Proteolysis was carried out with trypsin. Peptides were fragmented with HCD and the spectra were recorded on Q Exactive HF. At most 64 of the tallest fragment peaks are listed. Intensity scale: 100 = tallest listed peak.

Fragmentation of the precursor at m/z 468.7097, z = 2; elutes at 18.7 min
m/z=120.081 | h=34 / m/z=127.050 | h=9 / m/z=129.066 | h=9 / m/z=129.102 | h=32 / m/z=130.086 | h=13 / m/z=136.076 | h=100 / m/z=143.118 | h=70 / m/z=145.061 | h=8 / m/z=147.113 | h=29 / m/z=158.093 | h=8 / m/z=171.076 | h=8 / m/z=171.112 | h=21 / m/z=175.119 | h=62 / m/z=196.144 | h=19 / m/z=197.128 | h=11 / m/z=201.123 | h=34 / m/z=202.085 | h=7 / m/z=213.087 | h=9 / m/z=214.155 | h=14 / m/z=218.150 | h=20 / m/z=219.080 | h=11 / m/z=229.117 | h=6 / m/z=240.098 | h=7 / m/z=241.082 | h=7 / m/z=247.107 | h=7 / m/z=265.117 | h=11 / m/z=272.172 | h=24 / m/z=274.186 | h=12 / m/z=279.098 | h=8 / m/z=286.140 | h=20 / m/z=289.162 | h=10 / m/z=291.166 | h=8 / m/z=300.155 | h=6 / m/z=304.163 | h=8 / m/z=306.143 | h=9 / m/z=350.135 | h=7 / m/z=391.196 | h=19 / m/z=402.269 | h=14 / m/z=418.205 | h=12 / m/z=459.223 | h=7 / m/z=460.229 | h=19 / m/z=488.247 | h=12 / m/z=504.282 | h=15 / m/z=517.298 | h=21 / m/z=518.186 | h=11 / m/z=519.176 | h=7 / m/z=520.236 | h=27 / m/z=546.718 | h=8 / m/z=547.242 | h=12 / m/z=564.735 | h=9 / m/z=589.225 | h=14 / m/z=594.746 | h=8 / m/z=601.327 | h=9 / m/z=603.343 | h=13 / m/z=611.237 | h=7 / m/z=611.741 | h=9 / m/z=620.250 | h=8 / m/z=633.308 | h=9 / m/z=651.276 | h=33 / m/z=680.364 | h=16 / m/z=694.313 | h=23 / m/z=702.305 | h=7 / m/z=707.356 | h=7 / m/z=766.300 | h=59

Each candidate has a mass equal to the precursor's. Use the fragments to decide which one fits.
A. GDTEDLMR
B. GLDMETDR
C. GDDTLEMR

B

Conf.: 0.98
Fragment ions: 175.119 y1, 391.196 y3, 520.236 y4, 651.276 y5, 766.300 y6, 171.112 b2, 286.140 b3, 158.093 y1-NH3, 143.118 a2